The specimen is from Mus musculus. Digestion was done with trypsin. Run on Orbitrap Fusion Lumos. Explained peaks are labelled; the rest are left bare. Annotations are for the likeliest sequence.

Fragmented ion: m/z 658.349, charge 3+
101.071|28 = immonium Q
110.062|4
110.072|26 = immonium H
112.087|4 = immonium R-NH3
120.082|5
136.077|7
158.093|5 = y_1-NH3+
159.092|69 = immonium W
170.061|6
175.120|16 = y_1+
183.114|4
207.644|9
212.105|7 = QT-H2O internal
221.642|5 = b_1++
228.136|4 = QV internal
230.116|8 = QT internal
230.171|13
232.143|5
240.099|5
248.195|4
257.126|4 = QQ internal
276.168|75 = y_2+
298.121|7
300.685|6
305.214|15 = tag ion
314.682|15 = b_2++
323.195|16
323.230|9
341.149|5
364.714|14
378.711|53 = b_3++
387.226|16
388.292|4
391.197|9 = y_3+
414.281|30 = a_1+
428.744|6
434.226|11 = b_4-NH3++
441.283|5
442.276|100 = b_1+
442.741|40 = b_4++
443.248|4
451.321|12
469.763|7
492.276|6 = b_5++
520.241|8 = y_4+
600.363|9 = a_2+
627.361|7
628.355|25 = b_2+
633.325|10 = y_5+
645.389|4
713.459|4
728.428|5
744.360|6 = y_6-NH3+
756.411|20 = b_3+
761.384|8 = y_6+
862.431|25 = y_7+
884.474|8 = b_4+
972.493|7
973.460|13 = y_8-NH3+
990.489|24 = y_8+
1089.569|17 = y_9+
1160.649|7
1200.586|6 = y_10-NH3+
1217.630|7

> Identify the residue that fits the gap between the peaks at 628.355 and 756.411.
The step is 128.056; glutamine (Q) has residue mass 128.059 and matches it.

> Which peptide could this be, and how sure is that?
(+304.21)-HWQQVQTQLEDTR
Probability correct: 0.99
Runners-up: nothing close

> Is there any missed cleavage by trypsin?
None were missed.

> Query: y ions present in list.
y1, y2, y3, y4, y5, y6, y7, y8 and y9.